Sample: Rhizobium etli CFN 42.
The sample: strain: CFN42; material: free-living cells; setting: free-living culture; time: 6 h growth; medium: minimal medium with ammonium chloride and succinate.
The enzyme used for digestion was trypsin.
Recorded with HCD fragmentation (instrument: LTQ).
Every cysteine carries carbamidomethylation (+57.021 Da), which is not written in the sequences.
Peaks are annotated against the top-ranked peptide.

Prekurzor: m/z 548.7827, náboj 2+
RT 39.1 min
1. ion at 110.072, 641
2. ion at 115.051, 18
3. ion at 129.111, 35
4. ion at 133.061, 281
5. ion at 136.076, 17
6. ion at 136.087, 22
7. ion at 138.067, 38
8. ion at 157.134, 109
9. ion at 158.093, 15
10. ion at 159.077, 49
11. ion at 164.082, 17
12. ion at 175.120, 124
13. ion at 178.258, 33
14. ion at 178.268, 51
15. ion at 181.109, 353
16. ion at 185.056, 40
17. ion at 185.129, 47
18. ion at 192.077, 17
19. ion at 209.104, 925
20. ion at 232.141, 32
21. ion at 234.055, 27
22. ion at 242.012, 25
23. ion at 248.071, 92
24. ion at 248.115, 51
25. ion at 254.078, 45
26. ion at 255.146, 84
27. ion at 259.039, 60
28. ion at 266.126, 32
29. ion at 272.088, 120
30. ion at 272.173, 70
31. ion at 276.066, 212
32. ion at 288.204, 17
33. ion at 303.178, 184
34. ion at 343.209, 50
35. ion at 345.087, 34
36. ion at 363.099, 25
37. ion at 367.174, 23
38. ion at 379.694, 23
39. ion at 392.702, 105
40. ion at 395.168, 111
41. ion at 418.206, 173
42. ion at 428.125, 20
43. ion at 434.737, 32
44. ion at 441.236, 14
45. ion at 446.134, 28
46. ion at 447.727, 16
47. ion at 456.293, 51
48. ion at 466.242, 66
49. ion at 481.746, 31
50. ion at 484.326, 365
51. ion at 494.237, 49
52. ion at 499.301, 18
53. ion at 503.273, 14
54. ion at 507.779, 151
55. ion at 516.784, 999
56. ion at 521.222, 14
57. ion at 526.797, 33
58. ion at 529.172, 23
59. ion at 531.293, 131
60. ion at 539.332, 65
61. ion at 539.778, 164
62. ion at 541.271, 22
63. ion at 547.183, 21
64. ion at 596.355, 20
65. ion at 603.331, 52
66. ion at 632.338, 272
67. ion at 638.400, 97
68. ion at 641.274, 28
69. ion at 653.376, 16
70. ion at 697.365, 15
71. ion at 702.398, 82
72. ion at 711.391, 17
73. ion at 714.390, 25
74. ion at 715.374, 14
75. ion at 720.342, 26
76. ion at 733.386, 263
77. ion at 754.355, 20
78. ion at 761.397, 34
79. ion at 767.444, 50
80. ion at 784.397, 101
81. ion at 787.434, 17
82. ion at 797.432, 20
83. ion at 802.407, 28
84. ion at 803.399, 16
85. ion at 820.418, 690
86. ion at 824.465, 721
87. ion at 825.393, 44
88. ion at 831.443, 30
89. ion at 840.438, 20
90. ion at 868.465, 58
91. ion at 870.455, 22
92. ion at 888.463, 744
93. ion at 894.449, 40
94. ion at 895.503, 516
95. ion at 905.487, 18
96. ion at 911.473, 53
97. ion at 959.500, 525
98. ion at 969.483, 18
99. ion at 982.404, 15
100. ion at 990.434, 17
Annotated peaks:
mz,ion
175.120,y1 +R
272.173,y2 +P
343.209,y3 +A
456.293,y4 +L
603.331,y5 +M[+15.9949]
702.398,y6 +V
831.443,y7 +E
888.463,y8 +G
959.500,y9 +A
209.104,b2 +HA
266.126,b3 +G
395.168,b4 +E
494.237,b5 +V
641.274,b6 +M[+15.9949]
754.355,b7 +L
825.393,b8 +A
158.093,y1-NH3
255.146,y2-NH3
539.332,y5-CH4SO
638.400,y6-CH4SO
767.444,y7-CH4SO
824.465,y8-CH4SO
870.455,y8-H2O
895.503,y9-CH4SO
248.115,b3-H2O
761.397,b8-CH4SO
181.109,a2
367.174,a4
466.242,a5
516.784,p-CH4SO(2+)
539.778,p-H2O(2+)
110.072,imm(H)
Assignment: HAGEVM[+15.9949]LAPR
Confidence: confident
Modified residues: oxidation on M6; Theoretical neutral mass: 1095.5495 Da; Share of listed intensity explained: 59%; Backbone bonds with an ion: 9 of 9; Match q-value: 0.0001; Observed mass: 1095.551 Da; Order not shown by the fragments: none
Probable co-eluting peptide: DCSTTIDAGR, charge 2, m/z 548.24; its peaks: y2 232.141, b2 276.066, y3 303.178, b3 363.099, y4 418.206, y5 531.293, y6 632.338, y7 733.386, y8 820.418